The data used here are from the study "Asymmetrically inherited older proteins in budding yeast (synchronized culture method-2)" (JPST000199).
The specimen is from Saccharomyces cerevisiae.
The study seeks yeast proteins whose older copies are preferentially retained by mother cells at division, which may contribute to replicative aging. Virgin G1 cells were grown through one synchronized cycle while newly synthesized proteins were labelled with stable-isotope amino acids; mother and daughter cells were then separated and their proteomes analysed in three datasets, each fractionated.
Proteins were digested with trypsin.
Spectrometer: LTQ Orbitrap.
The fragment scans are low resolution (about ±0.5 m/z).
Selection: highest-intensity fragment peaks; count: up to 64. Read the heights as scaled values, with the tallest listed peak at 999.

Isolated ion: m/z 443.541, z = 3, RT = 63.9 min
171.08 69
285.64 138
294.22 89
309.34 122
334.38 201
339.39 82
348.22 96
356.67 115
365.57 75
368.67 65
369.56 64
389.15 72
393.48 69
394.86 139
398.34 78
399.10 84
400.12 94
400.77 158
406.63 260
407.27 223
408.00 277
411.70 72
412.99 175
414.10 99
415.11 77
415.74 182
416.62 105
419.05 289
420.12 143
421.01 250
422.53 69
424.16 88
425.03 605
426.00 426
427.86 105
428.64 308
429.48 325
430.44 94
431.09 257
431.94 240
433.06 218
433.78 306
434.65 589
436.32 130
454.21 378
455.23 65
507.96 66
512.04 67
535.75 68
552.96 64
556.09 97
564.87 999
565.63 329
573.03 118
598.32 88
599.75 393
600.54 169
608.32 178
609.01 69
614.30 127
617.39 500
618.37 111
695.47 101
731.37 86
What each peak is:
- y2+ +FK, 294.22
- y3+ +C(+57.02), 454.21
- y4+ +Y, 617.39
- y4++, 309.34
- y5+ +N, 731.37
- y8++ +HEF, 573.03
- y9++ +A, 608.32
- b5+, 598.32
- b6++ +N, 356.67
- y3+ 13C, 455.23
- y4+ 13C, 618.37
Match: LAHEFNYC(+57.02)FK (0.99)
Formula: C62H85N15O16S
Monoisotopic mass: 1327.6019 Da
Matched intensity: 16%
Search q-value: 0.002
Observed mass: 1327.601 Da
Stretches of unproven order: H3-F5, F9-K10